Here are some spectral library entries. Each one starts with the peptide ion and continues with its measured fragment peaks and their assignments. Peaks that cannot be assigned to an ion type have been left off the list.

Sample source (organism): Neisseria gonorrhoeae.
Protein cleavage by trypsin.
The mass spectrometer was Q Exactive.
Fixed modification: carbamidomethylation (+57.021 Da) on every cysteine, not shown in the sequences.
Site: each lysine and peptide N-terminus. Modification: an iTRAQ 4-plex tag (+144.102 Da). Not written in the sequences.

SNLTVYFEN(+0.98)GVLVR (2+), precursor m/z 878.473
• 1524.794 (7) <y13>
• 1297.678 (34) <y11>
• 1196.633 (24) <y10>
• 1097.562 (48) <y9>
• 969.513 (2) <b7>
• 934.501 (16) <y8>
• 822.447 (8) <b6>
• 787.430 (8) <y7>
• 658.387 (33) <y6>
• 641.372 (22) <b5-H2O>
• 560.316 (15) <b4>
• 543.364 (100) <y5>
• 542.305 (34) <b4-H2O>
• 532.324 (2) <a4>
• 526.338 (3) <y5-NH3>
• 459.268 (39) <b3>
• 431.274 (29) <a3>
• 387.271 (3) <y3>
• 385.206 (2) <internal N(+0.98)GVL>
• 370.245 (5) <y3-NH3>
• 346.184 (24) <b2>
• 328.171 (2) <b2-H2O>
• 318.190 (3) <a2>
• 274.187 (4) <y2>
• 272.124 (2) <internal N(+0.98)GV>
• 270.181 (5) <internal GVL>
• 257.161 (5) <y2-NH3>
• 232.141 (10) <b1>
• 213.160 (2) <internal VL>
• 204.146 (5) <a1>
• 185.165 (2) <internal VL-CO>
• 175.119 (18) <y1>
• 145.109 (10) <cleaved tag>
• 136.076 (3) <Imm-Y>
• 120.081 (2) <Imm-F>
Match confidence: 0.99

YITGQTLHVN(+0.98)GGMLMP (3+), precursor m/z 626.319
• 1630.838 (7) <b14>
• 1602.845 (3) <a14>
• 1517.761 (35) <b13>
• 1489.761 (29) <a13>
• 1386.727 (100) <b12>
• 1368.698 (10) <b12-H2O>
• 1358.726 (9) <a12>
• 1329.689 (14) <b11>
• 1272.668 (20) <b10>
• 1157.651 (42) <b9>
• 1129.650 (5) <a9>
• 1069.518 (2) <y10>
• 1058.582 (77) <b8>
• 921.516 (33) <b7>
• 903.506 (34) <b7-H2O>
• 893.521 (3) <a7>
• 808.431 (38) <b6>
• 790.421 (45) <b6-H2O>
• 780.442 (2) <a6>
• 707.384 (29) <b5>
• 679.389 (3) <a5>
• 561.320 (3) <b4-H2O>
• 522.309 (8) <b3>
• 520.789 (2) <b8-H2O^2>
• 504.293 (8) <b3-H2O>
• 421.257 (12) <b2>
• 393.262 (2) <a2>
• 361.116 (2) <internal N(+0.98)GGM>
• 352.200 (2) <internal TLH>
• 352.162 (3) <internal HVN(+0.98)>
• 308.173 (23) <b1>
• 287.135 (2) <internal TGQ>
• 280.178 (6) <a1>
• 251.150 (2) <internal LH>
• 247.111 (7) <y2>
• 237.135 (5) <internal HV>
• 230.077 (3) <internal N(+0.98)GG>
• 223.155 (2) <internal LH-CO>
• 209.139 (5) <internal HV-CO>
• 145.109 (14) <cleaved tag>
• 136.076 (2) <Imm-Y>
• 110.072 (35) <Imm-H>
Match confidence: 0.85